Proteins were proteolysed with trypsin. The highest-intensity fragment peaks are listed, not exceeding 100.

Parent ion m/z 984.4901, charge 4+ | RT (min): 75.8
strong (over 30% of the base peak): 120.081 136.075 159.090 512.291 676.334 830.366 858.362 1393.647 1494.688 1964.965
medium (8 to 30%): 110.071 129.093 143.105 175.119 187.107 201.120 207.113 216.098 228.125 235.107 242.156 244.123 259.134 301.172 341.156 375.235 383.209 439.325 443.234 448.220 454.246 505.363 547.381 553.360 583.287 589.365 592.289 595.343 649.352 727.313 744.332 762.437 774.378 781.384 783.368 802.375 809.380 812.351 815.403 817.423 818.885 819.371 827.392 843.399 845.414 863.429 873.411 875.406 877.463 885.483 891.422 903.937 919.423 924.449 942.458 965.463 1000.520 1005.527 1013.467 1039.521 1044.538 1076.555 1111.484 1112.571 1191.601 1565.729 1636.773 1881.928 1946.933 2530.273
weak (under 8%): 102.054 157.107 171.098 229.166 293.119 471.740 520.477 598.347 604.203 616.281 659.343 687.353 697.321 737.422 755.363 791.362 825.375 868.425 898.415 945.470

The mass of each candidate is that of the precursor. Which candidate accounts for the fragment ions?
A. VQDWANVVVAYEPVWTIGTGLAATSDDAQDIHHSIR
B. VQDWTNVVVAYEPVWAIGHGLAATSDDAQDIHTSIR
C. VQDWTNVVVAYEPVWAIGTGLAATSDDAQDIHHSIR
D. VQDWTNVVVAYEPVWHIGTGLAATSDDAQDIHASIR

Option C.

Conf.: high
Fragment matches: [(102.054, "imm. E"), (110.071, "imm. H"), (136.075, "imm. Y"), (157.107, "y1-H2O"), (159.090, "imm. W"), (175.119, "y1"), (207.113, "internal AY-CO"), (216.098, "internal TN"), (235.107, "internal AY"), (375.235, "y3"), (383.209, "internal PVW"), (454.246, "internal PVWA"), (512.291, "y4"), (649.352, "y5"), (697.321, "y12++"), (727.313, "b6-NH3"), (744.332, "b6"), (762.437, "y6"), (783.368, "y14++"), (815.403, "a7"), (818.885, "y15++"), (843.399, "b7"), (877.463, "y7"), (903.937, "y17++"), (924.449, "b8-H2O"), (942.458, "b8"), (945.470, "y18-H2O++"), (965.463, "y27+++"), (1005.527, "y8"), (1039.521, "y20++"), (1076.555, "y9"), (1112.571, "b10"), (1191.601, "y10"), (1393.647, "y12"), (1494.688, "y13"), (1565.729, "y14"), (1636.773, "y15"), (1946.933, "y19-H2O"), (1964.965, "y19")]